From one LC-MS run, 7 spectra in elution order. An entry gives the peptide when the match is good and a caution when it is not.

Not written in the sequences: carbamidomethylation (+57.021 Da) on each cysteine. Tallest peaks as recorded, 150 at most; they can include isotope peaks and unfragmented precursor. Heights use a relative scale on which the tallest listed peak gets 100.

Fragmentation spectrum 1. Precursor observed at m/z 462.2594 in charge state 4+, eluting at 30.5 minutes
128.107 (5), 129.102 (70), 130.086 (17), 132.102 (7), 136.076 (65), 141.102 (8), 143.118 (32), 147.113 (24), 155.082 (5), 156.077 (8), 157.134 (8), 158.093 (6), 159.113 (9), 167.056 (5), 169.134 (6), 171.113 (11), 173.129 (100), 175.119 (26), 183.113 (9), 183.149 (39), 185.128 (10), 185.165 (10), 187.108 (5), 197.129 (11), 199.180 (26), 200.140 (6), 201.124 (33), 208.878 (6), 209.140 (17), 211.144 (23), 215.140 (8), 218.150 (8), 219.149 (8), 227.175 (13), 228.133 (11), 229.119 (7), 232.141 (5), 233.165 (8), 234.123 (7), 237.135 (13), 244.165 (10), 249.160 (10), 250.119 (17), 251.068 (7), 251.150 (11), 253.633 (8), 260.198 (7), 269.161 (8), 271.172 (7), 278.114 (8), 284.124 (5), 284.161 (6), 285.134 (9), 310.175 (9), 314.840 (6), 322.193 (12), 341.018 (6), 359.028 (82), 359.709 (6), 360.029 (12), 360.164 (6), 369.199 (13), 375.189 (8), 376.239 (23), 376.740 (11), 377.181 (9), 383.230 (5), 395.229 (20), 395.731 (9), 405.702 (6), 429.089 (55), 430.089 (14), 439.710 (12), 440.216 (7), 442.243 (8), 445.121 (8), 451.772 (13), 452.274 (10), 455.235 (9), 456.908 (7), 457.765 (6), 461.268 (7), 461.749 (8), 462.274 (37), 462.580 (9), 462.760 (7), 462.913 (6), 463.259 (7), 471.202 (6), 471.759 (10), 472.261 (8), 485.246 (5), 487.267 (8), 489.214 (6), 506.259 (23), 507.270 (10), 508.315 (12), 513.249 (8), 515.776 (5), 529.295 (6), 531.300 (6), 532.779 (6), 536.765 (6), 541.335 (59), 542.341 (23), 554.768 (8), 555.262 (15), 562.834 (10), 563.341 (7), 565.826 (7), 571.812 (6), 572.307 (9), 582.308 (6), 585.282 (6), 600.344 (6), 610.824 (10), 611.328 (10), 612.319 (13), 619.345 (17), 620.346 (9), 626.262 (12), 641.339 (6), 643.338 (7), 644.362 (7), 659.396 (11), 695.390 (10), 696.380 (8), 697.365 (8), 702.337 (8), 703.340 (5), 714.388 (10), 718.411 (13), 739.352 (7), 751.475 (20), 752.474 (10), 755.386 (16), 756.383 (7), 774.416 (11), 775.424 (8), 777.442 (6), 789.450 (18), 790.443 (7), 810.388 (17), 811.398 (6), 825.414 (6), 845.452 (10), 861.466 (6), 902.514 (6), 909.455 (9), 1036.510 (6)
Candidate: LSTVQNADIIAVIHHGR picked at isotope +2 (0.95)
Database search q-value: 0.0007 | Observed mass: 1845.008 Da (M+2 peak)
Peak assignments:
158.093 → y1-NH3
173.129 → a2
175.119 → y1
183.113 → b2-H2O
201.124 → b2
232.141 → y2
253.633 → y4^2
284.161 → b3-H2O
310.175 → y5^2
359.709 → y6^2
369.199 → y3
383.230 → b4-H2O
395.229 → y7^2
395.731 → y7^2 13C
451.772 → y8^2
452.274 → y8^2 13C
506.259 → y4
508.315 → y9^2
529.295 → b5
565.826 → y10^2
619.345 → y5
620.346 → y5 13C
643.338 → b6
718.411 → y6
789.450 → y7

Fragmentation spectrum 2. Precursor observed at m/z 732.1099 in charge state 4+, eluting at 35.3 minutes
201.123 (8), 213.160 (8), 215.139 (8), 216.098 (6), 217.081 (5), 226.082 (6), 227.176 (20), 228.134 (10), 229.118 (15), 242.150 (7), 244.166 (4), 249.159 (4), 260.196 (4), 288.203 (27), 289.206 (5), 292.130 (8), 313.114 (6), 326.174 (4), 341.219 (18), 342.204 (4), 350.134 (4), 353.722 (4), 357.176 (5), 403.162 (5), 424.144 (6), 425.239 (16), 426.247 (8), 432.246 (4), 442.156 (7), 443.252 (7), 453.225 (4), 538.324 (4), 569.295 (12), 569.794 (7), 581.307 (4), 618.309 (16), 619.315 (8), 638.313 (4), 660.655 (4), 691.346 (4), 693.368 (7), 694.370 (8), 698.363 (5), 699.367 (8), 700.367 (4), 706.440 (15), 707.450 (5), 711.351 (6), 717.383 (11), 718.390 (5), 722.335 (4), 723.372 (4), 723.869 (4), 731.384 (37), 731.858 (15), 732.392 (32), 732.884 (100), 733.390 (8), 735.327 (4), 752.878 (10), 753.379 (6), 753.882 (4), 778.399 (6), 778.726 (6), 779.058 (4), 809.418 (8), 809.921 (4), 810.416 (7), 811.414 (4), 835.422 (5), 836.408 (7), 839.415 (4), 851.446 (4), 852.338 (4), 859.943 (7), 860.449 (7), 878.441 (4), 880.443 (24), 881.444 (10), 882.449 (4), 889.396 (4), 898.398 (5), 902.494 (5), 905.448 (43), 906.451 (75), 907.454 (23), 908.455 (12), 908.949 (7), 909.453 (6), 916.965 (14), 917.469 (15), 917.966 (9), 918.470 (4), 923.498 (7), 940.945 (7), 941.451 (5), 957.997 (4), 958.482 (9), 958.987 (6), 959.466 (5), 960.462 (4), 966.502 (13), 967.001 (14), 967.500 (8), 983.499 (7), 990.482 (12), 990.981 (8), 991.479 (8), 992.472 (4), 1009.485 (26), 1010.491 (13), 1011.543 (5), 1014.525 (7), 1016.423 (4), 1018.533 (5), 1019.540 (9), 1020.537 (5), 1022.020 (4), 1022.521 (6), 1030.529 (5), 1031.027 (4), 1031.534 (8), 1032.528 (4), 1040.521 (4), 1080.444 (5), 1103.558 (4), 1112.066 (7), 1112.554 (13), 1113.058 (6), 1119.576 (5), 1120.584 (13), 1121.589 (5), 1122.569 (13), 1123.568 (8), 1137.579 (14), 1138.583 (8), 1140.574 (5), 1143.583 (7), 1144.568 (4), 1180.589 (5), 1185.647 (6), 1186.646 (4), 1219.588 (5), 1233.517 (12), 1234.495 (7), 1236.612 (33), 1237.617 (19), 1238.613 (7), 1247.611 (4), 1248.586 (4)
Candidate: ENSELQYQVNTLTEDKEELEKDIR picked at isotope +2 (0.85)
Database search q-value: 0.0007 | Observed mass: 2924.410 Da (M+2 peak)
Peak assignments:
216.098 → a2
226.082 → b2-H2O
288.203 → y2
289.206 → y2 13C
313.114 → b3-H2O
442.156 → b4-H2O
752.878 → y12^2
753.379 → y12^2 13C
753.882 → y12^2 13C2
809.418 → y13^2
809.921 → y13^2 13C
810.416 → y13^2 13C2
859.943 → y14^2
860.449 → y14^2 13C
902.494 → y7
916.965 → y15^2
917.469 → y15^2 13C
917.966 → y15^2 13C2
918.470 → y15^2 13C3
966.502 → y16^2
967.001 → y16^2 13C
967.500 → y16^2 13C2
1022.020 → y17-NH3^2
1022.521 → y17-NH3^2 13C
1030.529 → y17^2
1031.027 → y17^2 13C
1031.534 → y8
1112.066 → y18^2

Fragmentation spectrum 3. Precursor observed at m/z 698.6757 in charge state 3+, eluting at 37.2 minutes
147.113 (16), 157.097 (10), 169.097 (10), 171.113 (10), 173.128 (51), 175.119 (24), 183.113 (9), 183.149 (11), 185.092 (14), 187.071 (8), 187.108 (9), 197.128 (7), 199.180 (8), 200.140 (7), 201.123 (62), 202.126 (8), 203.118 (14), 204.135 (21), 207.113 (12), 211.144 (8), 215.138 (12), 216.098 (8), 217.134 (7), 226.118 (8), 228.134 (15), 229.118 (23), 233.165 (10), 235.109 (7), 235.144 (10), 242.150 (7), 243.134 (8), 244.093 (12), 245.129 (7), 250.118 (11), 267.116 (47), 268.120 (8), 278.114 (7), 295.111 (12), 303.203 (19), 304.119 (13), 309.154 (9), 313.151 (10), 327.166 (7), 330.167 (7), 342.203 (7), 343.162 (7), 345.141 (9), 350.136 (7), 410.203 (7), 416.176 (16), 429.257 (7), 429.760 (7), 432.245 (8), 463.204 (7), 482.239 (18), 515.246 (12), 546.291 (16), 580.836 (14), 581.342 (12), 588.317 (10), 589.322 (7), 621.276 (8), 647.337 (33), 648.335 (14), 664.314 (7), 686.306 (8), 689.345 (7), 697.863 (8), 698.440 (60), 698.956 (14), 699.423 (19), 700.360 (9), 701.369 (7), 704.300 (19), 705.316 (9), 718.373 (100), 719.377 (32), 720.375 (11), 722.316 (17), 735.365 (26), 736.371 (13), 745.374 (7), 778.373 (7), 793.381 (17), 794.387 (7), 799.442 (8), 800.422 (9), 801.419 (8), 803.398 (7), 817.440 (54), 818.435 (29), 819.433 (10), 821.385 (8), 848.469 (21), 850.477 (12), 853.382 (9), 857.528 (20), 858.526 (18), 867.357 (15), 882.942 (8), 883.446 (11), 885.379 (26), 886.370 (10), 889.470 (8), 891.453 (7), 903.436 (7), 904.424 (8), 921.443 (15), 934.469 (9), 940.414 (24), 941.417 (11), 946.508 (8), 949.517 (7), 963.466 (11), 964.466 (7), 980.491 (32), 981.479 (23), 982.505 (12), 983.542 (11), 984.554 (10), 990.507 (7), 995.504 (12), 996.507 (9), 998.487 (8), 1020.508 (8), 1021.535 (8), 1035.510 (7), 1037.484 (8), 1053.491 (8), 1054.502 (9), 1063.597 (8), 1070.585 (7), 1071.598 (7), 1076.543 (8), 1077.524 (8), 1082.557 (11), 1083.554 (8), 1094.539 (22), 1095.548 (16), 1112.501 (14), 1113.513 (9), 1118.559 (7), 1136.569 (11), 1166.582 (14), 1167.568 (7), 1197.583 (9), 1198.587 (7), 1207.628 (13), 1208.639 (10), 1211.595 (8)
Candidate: M[+15.9949]FPAGTTYLNYVATNEVGK picked at isotope +2 (0.99)
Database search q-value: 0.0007 | From protein: Uncharacterized protein (pdam_00023982, A0A3M6UMP9) | Residues: 663-681 | Observed mass: 2093.005 Da (M+2 peak)
Peak assignments:
147.113 → y1
187.108 → y2-NH3
204.135 → y2
226.118 → int. PAG
267.116 → a2
268.120 → a2 13C
295.111 → b2
303.203 → y3
327.166 → int. PAGT
343.162 → int. NEV
345.141 → int. TNE
416.176 → int. ATNE
432.245 → y4
463.204 → b4
482.239 → y9-NH3^2
546.291 → y5
621.276 → b6
647.337 → y6
648.335 → y6 13C
700.360 → y7-H2O
701.369 → y7-H2O 13C
704.300 → b7-H2O
718.373 → y7
719.377 → y7 13C
720.375 → y7 13C2
722.316 → b7
778.373 → y14-NH3^2
799.442 → y8-H2O
800.422 → y8-NH3
801.419 → y8-NH3 13C
817.440 → y8
821.385 → b8-CH4SO
885.379 → b8
934.469 → b9-CH4SO
963.466 → y9-NH3
964.466 → y9-NH3 13C
980.491 → y9
1076.543 → y10-H2O
1077.524 → y10-NH3
1094.539 → y10
1095.548 → y10 13C
1112.501 → b10
1113.513 → b10 13C
1207.628 → y11
1208.639 → y11 13C

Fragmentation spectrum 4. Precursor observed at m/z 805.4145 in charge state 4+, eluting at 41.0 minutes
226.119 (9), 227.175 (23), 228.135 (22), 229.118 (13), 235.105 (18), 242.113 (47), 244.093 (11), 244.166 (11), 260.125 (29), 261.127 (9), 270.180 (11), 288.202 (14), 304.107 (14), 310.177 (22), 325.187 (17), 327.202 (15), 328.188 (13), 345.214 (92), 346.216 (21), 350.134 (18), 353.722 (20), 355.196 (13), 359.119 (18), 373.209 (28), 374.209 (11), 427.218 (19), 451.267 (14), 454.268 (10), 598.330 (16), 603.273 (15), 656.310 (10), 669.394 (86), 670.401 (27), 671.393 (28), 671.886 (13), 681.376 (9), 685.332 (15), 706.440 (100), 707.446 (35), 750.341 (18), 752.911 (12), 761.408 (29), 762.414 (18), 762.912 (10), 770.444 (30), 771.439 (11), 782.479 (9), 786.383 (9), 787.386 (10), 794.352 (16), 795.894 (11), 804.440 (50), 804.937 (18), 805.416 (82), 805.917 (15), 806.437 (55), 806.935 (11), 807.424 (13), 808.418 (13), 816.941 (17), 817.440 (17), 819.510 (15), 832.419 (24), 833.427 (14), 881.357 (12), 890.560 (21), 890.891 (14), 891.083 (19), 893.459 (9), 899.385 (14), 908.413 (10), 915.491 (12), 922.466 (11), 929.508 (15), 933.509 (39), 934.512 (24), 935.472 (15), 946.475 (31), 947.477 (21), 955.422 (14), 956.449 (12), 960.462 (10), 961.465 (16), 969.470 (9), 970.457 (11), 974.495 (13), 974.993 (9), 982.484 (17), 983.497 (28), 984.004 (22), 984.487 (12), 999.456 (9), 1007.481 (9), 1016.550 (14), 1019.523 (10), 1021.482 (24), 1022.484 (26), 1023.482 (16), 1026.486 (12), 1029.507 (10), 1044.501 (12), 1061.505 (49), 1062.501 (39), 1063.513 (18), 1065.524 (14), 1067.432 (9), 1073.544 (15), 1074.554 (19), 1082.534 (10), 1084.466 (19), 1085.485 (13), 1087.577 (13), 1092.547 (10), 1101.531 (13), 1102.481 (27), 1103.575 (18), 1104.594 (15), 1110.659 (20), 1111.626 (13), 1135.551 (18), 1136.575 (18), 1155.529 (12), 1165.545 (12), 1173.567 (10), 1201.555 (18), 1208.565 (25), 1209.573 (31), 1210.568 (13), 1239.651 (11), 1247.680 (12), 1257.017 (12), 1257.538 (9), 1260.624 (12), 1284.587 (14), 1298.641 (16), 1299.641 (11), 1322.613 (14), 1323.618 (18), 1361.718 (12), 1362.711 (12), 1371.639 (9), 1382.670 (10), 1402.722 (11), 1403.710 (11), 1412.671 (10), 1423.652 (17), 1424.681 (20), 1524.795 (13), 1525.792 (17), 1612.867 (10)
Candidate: IISHLTIAHAAVNYQMSDYASFIPNLPTK picked at isotope +3 (0.50); else IISHLTIAHAAVNYQM[+15.9949]SDYASFVPNLPTK picked at isotope +1 (0.15)
The fragments do not clearly separate these candidates.
Observed mass: 3217.629 Da (M+3 peak)
Peak assignments under the best match:
227.175 → b2
325.187 → int. IPN
327.202 → y3-H2O
328.188 → y3-NH3
345.214 → y3
346.216 → y3 13C
350.134 → int. DYA
451.267 → b4
669.394 → y6
670.401 → y6 13C
671.393 → b13^2
752.911 → b14^2
782.479 → y7
808.418 → b15-NH3^2
816.941 → b15^2
817.440 → b15^2 13C
922.466 → y25^3
974.495 → b18-H2O^2
974.993 → b18-H2O^2 13C
983.497 → b18^2
984.004 → b18^2 13C
1044.501 → y18^2
1110.659 → b11-H2O
1135.551 → b21-NH3^2

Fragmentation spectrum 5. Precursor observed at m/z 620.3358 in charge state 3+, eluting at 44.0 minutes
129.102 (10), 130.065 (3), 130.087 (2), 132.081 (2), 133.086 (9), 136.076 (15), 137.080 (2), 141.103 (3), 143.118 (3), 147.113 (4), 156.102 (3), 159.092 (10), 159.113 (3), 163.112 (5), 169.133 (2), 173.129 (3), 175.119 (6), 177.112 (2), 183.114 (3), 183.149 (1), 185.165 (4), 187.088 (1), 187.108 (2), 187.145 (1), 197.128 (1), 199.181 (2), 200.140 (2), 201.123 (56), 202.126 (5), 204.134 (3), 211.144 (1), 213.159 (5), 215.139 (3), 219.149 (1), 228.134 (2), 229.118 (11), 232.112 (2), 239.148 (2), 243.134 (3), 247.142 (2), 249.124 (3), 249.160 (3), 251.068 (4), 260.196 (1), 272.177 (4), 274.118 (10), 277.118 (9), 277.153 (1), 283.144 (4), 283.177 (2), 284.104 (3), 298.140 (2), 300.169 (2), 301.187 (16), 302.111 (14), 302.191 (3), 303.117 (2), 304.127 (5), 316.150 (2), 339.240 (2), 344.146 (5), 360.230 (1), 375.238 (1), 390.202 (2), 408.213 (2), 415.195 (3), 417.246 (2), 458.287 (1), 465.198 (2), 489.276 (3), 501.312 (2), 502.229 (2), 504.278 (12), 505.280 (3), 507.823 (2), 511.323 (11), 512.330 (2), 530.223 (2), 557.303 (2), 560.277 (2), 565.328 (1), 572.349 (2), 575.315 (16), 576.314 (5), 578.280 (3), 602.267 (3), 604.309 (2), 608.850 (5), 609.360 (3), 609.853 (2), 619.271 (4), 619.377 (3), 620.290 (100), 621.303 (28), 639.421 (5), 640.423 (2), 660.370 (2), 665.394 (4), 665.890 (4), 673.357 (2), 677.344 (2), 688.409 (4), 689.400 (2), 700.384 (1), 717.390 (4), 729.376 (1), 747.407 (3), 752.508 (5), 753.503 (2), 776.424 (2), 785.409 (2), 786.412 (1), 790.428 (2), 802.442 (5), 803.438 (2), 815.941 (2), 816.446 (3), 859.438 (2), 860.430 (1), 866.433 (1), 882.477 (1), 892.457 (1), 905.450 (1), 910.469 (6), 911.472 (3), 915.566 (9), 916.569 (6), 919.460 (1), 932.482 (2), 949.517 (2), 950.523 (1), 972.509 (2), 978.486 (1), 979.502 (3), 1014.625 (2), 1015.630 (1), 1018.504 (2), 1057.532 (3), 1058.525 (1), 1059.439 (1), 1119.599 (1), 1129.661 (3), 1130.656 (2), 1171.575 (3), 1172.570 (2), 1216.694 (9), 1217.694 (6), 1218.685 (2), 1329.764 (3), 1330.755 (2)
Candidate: unidentified
Observed mass: 1857.986 Da

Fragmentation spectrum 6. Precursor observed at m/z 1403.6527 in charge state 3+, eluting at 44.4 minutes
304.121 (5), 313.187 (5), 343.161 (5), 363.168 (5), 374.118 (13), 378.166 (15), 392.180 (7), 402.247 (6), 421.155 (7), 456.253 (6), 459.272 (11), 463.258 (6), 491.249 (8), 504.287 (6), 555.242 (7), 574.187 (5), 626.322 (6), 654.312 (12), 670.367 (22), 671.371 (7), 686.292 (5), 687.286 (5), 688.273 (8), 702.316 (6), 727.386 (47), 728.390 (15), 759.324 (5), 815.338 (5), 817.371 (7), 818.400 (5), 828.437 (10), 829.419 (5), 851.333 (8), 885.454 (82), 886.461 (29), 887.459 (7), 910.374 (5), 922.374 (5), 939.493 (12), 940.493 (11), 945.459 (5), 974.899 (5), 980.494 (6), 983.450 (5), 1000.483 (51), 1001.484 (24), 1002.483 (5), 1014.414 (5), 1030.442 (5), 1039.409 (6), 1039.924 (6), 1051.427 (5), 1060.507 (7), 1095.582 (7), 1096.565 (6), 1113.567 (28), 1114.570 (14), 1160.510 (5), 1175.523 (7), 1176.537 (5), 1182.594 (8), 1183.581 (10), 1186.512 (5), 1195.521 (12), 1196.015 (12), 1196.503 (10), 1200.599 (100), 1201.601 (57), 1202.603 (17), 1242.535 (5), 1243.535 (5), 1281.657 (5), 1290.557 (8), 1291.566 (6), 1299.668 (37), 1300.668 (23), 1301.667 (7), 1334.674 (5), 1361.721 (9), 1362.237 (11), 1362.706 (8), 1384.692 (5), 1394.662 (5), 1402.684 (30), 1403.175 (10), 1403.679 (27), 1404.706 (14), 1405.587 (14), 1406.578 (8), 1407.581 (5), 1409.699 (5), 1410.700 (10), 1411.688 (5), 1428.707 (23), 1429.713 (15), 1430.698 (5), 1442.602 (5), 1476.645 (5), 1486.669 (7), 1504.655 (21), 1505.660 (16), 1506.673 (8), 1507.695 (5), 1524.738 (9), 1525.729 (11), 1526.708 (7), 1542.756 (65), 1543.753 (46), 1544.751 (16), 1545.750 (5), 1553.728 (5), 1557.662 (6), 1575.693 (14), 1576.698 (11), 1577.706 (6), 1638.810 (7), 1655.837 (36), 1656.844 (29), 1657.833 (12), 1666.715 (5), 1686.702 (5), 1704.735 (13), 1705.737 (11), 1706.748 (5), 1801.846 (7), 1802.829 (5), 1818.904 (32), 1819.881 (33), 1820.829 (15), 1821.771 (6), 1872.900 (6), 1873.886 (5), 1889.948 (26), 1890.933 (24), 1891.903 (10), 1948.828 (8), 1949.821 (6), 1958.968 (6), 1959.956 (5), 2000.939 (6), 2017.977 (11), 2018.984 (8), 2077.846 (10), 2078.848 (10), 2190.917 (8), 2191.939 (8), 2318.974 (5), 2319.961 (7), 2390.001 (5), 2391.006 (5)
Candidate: YVDLYYKDDDDVAEDEELQAYINEVSLDGTGPNGGIGR picked at isotope +1 (0.99)
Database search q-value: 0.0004 | From protein: Lipoxygenase domain-containing protein (PMEA_00018297, A0AAU9X799) | Residues: 429-466 | Observed mass: 4207.936 Da (M+1 peak)
Peak assignments:
313.187 → int. LQA
343.161 → int. NEV
363.168 → int. QAY
374.118 → int. EDE
378.166 → b3
392.180 → int. DLY
402.247 → y4
459.272 → y5
463.258 → a4
491.249 → b4
626.322 → a5
654.312 → b5
670.367 → y7
671.371 → y7 13C
727.386 → y8
728.390 → y8 13C
817.371 → b6
828.437 → y9
885.454 → y10
886.461 → y10 13C
887.459 → y10 13C2
910.374 → b15^2
945.459 → b7
974.899 → b16^2
983.450 → y11-NH3
1000.483 → y11
1001.484 → y11 13C
1002.483 → y11 13C2
1039.409 → b17^2
1060.507 → b8
1113.567 → y12
1114.570 → y12 13C
1175.523 → b9
1182.594 → y13-H2O
1183.581 → y13-NH3
1186.512 → b20-H2O^2
1195.521 → b20^2
1196.015 → b20^2 13C
1200.599 → y13
1201.601 → y13 13C
1202.603 → y13 13C2
1281.657 → y14-H2O
1290.557 → b10
1291.566 → b10 13C
1299.668 → y14
1300.668 → y14 13C
1301.667 → y14 13C2
1405.587 → b11
1410.700 → y15-H2O
1428.707 → y15
1429.713 → y15 13C
1486.669 → b12-H2O
1504.655 → b12
1505.660 → b12 13C
1506.673 → b12 13C2
1524.738 → y16-H2O
1525.729 → y16-NH3
1542.756 → y16
1543.753 → y16 13C
1544.751 → y16 13C2
1545.750 → y16 13C3
1557.662 → b13-H2O
1575.693 → b13
1576.698 → b13 13C
1577.706 → b13 13C2
1638.810 → y17-NH3
1655.837 → y17
1656.844 → y17 13C
1686.702 → b14-H2O
1704.735 → b14
1705.737 → b14 13C
1706.748 → b14 13C2
1801.846 → y18-NH3
1818.904 → y18
1872.900 → y19-NH3
1889.948 → y19
1948.828 → b16
1949.821 → b16 13C
2000.939 → y20-NH3
2017.977 → y20
2018.984 → y20 13C
2077.846 → b17
2078.848 → b17 13C
2190.917 → b18
2318.974 → b19
2319.961 → b19 13C
2390.001 → b20
2391.006 → b20 13C

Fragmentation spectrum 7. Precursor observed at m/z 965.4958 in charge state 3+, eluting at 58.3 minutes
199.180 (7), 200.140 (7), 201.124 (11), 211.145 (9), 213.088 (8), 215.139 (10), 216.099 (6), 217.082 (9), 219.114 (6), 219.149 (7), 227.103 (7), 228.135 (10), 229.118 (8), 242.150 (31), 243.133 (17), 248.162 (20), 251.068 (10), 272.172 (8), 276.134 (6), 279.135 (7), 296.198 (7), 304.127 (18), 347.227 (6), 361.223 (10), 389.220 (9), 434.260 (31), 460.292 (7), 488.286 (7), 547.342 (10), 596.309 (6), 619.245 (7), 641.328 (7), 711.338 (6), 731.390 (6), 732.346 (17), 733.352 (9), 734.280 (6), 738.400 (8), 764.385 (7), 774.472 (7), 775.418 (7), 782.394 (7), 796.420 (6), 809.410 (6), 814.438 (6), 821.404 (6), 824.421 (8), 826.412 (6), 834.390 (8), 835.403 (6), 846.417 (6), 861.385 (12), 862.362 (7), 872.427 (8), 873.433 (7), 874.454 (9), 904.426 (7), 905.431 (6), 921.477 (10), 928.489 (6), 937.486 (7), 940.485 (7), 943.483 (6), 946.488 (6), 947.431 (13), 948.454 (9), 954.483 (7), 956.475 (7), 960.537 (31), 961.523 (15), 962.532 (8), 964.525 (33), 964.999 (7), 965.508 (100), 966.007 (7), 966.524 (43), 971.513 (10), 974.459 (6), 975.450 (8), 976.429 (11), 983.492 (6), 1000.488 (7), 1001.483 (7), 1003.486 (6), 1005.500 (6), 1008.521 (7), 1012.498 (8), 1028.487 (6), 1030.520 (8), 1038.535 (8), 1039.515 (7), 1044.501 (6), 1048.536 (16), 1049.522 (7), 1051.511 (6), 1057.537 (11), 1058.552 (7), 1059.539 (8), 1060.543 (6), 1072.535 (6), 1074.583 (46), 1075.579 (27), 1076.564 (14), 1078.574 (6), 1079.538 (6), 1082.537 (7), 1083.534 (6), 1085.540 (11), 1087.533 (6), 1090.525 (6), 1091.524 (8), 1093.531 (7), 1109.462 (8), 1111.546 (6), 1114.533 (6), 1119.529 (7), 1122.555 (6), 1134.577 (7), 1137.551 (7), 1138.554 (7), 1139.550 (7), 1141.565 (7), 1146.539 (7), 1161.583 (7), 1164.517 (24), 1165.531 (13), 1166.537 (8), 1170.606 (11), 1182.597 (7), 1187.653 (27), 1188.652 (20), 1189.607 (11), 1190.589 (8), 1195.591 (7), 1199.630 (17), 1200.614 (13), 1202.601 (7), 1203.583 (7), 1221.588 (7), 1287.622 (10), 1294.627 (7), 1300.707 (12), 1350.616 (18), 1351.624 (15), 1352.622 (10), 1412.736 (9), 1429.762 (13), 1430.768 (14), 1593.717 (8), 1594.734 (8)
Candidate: GIAFVEDPDGYWIEILNGENLLSVTK picked at isotope +2 (0.99)
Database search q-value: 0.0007 | Observed mass: 2893.466 Da (M+2 peak)
Peak assignments:
242.150 → b3
248.162 → y2
347.227 → y3
361.223 → a4
389.220 → b4
434.260 → y4
460.292 → a5
488.286 → b5
547.342 → y5
732.346 → b7
733.352 → b7 13C
774.472 → y7
960.537 → y9
1057.537 → y10-NH3
1072.535 → y19-NH3^2
1074.583 → y10
1075.579 → y10 13C
1164.517 → b11
1187.653 → y11
1188.652 → y11 13C
1350.616 → b12
1351.624 → b12 13C
1352.622 → b12 13C2
1412.736 → y13-NH3
1429.762 → y13
1430.768 → y13 13C

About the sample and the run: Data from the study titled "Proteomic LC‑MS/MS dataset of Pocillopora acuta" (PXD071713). Organism(s): Pocillopora acuta. Proteolysis was carried out with trypsin. Precursors were fragmented using HCD; instrument: Q Exactive HF.